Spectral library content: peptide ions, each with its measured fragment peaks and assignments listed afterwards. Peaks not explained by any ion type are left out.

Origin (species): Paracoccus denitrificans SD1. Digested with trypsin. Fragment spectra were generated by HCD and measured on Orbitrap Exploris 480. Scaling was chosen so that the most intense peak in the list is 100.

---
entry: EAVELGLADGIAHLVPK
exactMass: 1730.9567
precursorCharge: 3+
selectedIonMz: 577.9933
m_z: [129.1023, 130.0862, 143.1179, 147.1125, 171.1128, 173.0922, 183.0764, 197.1286, 201.0869, 201.1234, 215.1391, 225.1237, 226.1545, 229.1183, 242.1500, 243.1341, 244.1655, 282.1449, 284.1971, 300.1549, 322.1872, 343.2349, 350.2169, 357.1764, 399.2232, 411.1868, 413.2379, 417.7625, 421.2551, 429.1980, 456.3209, 475.2773, 510.7941, 567.3380, 593.3770, 595.8478, 652.3878, 664.4134, 707.9067, 716.9104, 834.5181, 949.5458, 1020.5826, 1190.6801]
h: [12.7, 6.6, 36.9, 12.9, 29.0, 34.8, 17.2, 8.2, 48.0, 12.3, 14.8, 8.4, 14.7, 41.7, 8.8, 2.7, 100.0, 36.2, 6.0, 24.8, 8.8, 10.7, 5.2, 7.5, 2.6, 20.2, 5.1, 8.3, 12.0, 5.6, 4.6, 10.1, 21.2, 5.1, 12.9, 28.9, 11.8, 22.9, 6.1, 2.7, 15.1, 28.9, 32.0, 14.6]
label: ["y1-H2O", "y1-NH3", "int(AV-CO)", "y1", "int(AV)", "a2", "b2-H2O", "int(VP)", "b2", "int(VE-CO)", "int(EL-CO)", "int(EL-H2O)", "y2-H2O", "int(VE)", "int(GLA)", "int(EL)", "y2", "b3-H2O", "int(LGL)", "b3", "int(IAH)", "y3", "int(HLV)", "int(GLAD)", "int(VELG)", "b4-H2O", "int(AVEL)", "y8++", "int(AHLV)", "b4", "y4", "y9++", "y10++", "y11++", "y5", "y12++", "y13++", "y6", "y14-H2O++", "y14++", "y8", "y9", "y10", "y12"]
Match confidence: 0.99

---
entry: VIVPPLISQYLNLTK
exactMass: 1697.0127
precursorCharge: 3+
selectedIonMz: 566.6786
m_z: [129.1021, 136.0754, 147.1126, 169.1333, 183.1506, 185.1648, 197.1279, 211.1436, 213.1596, 216.0979, 228.1344, 248.1609, 308.1964, 312.2287, 361.2448, 407.2644, 409.2815, 421.2813, 475.2860, 588.3685, 619.4163, 645.3743, 693.9020, 732.5009, 751.4316, 862.4672, 879.4923, 949.5038, 966.5204, 1079.6077, 1289.7349]
h: [8.0, 24.5, 17.3, 7.0, 5.3, 100.0, 7.4, 7.6, 71.2, 23.4, 8.5, 16.9, 75.0, 6.0, 10.7, 7.5, 8.9, 20.8, 23.7, 32.3, 41.0, 6.5, 58.8, 6.9, 48.3, 5.6, 10.3, 5.7, 60.4, 11.1, 17.5]
label: ["y1-H2O", "imm Y", "y1", "int(VP-CO)", "int(PL-CO)", "a2", "int(VP)", "int(PL)", "b2", "int(SQ)", "int(LN)", "y2", "int(PPL)", "b3", "y3", "int(IVPP)", "b4", "int(PPLI)", "y4", "y5", "b6", "y11++", "y12++", "b7", "y6", "y7-NH3", "y7", "y8-NH3", "y8", "y9", "y11"]
Match confidence: 0.99

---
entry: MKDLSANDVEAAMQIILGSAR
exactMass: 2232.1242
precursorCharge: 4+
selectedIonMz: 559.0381
m_z: [158.0923, 173.0916, 175.0891, 175.1189, 199.1803, 201.0867, 203.0847, 227.1767, 229.1172, 230.0766, 252.1494, 260.1060, 260.1416, 272.1234, 300.1529, 331.1435, 333.1879, 373.1843, 375.1716, 388.1465, 390.2091, 402.1801, 438.1997, 486.2696, 488.2537, 503.2933, 552.2585, 575.2827, 587.7724, 614.7837, 616.3779, 623.2941, 646.3229, 680.3052, 688.8126, 729.4611, 752.8425, 760.3636, 857.5251, 858.3699, 875.3919, 974.4498, 988.5623, 1059.5957, 1103.5022, 1174.5367, 1245.5814, 1376.6208, 1504.6688]
h: [4.7, 3.4, 1.7, 8.7, 3.8, 4.7, 2.2, 1.9, 3.8, 4.0, 5.6, 14.0, 1.8, 6.1, 2.0, 5.4, 5.2, 8.3, 2.0, 3.9, 81.7, 1.9, 8.9, 3.6, 5.6, 100.0, 4.2, 1.8, 5.7, 4.6, 50.4, 3.8, 4.9, 2.1, 1.7, 28.9, 4.4, 2.3, 11.8, 3.6, 22.5, 5.1, 5.5, 1.9, 2.0, 3.8, 13.0, 2.2, 1.9]
label: ["y1-NH3", "int(EA-CO)", "int(AM-CO)", "y1", "int(II-CO)", "int(EA)", "int(AM)", "int(II)", "int(DL)", "int(ND)", "y5++", "int(MQ)", "b2", "int(EAA)", "int(VEA)", "int(AMQ)", "y3", "y4-NH3", "b3", "int(SAND)", "y4", "int(AAMQ)", "b8++", "y5-NH3", "b4", "y5", "b10++", "b5", "b11++", "b12-NH3++", "y6", "b12++", "b6", "b13-NH3++", "b13++", "y7", "b14++", "b7", "y8", "b8-NH3", "b8", "b9", "y9", "y10", "b10", "b11", "b12", "b13", "b14"]
Match confidence: 0.99

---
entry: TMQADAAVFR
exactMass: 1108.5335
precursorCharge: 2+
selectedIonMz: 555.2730
m_z: [84.0449, 101.0713, 104.0532, 120.0812, 157.1098, 175.1187, 200.1032, 205.1004, 233.0952, 260.1066, 322.1869, 361.1541, 421.2535, 430.2250, 492.2917, 563.3306, 678.3565, 749.3926, 859.4410, 860.4283, 877.4517]
h: [25.0, 65.9, 19.7, 9.1, 3.5, 26.4, 7.0, 100.0, 26.7, 6.9, 13.1, 11.1, 16.6, 41.0, 22.3, 38.1, 44.8, 70.0, 8.8, 27.2, 77.6]
label: ["imm Q-NH3", "imm Q", "imm M", "imm F", "y1-H2O", "y1", "int(QA)", "a2", "b2", "int(MQ)", "y2", "b3", "y3", "y8-H2O++", "y4", "y5", "y6", "y7", "y8-H2O", "y8-NH3", "y8"]
Match confidence: 0.99

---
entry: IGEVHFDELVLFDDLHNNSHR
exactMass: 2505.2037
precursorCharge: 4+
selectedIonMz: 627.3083
m_z: [175.1192, 187.0712, 201.1241, 229.1186, 263.1014, 300.1568, 378.1289, 382.6798, 439.2238, 491.2147, 496.7356, 513.2530, 520.7548, 536.2835, 554.2500, 610.2665, 618.7767, 619.2776, 684.3258, 703.3411, 733.8607, 764.3487, 798.3818, 877.4391, 912.4299, 927.4176, 985.9748, 1040.5040, 1107.4932, 1139.5713]
h: [46.5, 6.3, 12.2, 6.4, 5.5, 7.8, 12.9, 48.9, 33.9, 10.5, 28.1, 20.1, 8.4, 8.4, 57.4, 23.1, 9.3, 11.0, 94.4, 23.7, 26.5, 47.2, 48.9, 12.8, 9.0, 100.0, 9.9, 80.7, 19.2, 37.1]
label: ["y1", "int(GE)", "int(EV-CO)", "int(EV)", "int(FD)", "b3", "int(FDD)", "y6++", "y7++", "int(LFDD)", "y8++", "y4", "b9++", "b5", "y9++", "y5-NH3", "y10-H2O++", "y10-NH3++", "y11++", "b18+++", "y12++", "y6", "b7", "y7", "y15++", "b8", "y16++", "b9", "y9", "b10"]
Match confidence: 0.99